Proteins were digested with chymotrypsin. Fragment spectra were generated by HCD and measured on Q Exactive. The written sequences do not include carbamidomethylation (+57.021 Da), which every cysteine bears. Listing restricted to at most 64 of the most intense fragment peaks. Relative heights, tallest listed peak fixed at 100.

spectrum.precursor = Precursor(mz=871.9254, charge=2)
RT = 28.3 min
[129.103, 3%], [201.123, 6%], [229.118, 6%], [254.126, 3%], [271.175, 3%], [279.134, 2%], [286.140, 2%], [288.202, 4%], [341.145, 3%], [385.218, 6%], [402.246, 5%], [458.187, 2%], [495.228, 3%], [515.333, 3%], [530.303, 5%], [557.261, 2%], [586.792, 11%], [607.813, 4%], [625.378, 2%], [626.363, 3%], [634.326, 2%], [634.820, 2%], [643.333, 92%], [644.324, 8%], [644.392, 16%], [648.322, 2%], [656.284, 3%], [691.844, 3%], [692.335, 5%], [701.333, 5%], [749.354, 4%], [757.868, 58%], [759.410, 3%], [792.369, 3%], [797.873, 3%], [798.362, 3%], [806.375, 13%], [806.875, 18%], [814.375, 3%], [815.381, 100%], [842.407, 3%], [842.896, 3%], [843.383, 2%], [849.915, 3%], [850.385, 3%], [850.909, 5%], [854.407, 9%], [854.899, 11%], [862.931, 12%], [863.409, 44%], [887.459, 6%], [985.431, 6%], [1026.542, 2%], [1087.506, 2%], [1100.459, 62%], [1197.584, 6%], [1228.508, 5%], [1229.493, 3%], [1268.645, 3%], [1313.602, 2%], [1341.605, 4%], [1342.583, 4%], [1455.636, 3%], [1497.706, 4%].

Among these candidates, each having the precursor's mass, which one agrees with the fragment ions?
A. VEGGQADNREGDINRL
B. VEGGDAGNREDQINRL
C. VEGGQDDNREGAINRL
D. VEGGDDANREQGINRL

Answer: B
Matched b and y ion counts: 10 for A, 16 for B, 11 for C and 12 for D.

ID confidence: 99%
Ions assigned: 288.202 y2 | 402.246 y3 | 515.333 y4 | 887.459 y7 | 607.813 y10++ | 643.333 y11++ | 757.868 y14++ | 229.118 b2 | 286.140 b3 | 458.187 b5 | 985.431 b10 | 1100.459 b11 | 1228.508 b12 | 1341.605 b13 | 1455.636 b14 | 806.375 b15++ | 271.175 y2-NH3 | 385.218 y3-NH3 | 626.363 y5-NH3 | 1026.542 y8-NH3 | 1197.584 y10-NH3 | 1268.645 y11-NH3 | 634.326 y11-H2O++ | 634.820 y11-NH3++ | 691.844 y12-H2O++ | 692.335 y12-NH3++ | 1497.706 y14-NH3 | 749.354 y14-NH3++ | 201.123 a2 | 1313.602 a13 | 863.409 parent-NH3++ | 806.875 b15++ isotope